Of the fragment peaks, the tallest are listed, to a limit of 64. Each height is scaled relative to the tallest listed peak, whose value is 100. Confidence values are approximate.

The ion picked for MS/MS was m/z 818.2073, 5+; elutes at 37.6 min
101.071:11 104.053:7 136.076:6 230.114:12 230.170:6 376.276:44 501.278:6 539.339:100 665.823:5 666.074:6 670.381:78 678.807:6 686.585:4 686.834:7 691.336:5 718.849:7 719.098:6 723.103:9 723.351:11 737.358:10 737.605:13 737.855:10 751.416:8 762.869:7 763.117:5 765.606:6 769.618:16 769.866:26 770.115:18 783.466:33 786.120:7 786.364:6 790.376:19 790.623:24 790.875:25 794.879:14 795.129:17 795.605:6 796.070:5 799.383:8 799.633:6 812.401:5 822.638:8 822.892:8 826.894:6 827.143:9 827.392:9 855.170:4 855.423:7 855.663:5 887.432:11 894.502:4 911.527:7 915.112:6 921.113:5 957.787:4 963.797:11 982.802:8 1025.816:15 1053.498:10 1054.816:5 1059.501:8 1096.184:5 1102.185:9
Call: (tmt)-VRPAC(cam)TDK(tmt)DYFYTHTAC(cam)DTQGETQLMYK(tmt)
ID confidence: 90%
Monoisotopic mass: 4085.9894 Da
Mass error: +2.6 ppm
Share of listed intensity explained: 49%
Species: Rattus norvegicus
Measured neutral mass: 4086.000 Da
Ion assignments: 101.071 -> imm. Q, 104.053 -> imm. M, 136.076 -> imm. Y, 230.114 -> internal TQ, 230.170 -> intact tag, 376.276 -> y1, 501.278 -> b9+++, 539.339 -> y2, 670.381 -> y3, 751.416 -> b9++, 783.466 -> y4, 887.432 -> y13++, 894.502 -> y5-NH3, 911.527 -> y5, 921.113 -> b19+++, 963.797 -> b20+++, 982.802 -> b21+++, 1025.816 -> b22+++, 1059.501 -> b23+++, 1102.185 -> b24+++

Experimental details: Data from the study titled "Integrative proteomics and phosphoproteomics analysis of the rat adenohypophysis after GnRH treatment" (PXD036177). In terms of species, the sample is from Rattus norvegicus. Digestion: trypsin. Instrument: Q Exactive HF, HCD.